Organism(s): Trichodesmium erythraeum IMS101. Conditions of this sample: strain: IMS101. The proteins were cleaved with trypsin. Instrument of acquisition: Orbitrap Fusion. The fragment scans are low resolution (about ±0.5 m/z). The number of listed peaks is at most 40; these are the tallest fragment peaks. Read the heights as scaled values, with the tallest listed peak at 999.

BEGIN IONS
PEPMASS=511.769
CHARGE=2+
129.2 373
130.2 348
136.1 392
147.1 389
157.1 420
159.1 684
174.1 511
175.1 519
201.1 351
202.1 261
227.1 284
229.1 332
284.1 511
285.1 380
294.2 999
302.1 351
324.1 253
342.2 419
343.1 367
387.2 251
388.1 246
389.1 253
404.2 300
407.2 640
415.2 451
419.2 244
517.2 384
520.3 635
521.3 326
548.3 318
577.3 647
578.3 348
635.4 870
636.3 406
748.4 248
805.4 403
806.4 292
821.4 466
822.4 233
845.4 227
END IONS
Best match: NSWDLIFK
Confidence in the match: high, 99%
Could also be: none found
PTMs: none
Calculated mass: 1021.5233 Da
Matched intensity: 37%
Protein: SnoaL-like domain-containing protein (Tery_1825, Q114J2)
Residues: 55-62
Neutral mass: 1021.523 Da
Fragment ions: y1+ 147.1, immonium W 159.1, a2+ 174.1, y2+ 294.2, b3+ 388.1, y3+ 407.2, y4+ 520.3, y5+ 635.4, y5+ M+1 636.3, y6+ 821.4, y6+ M+1 822.4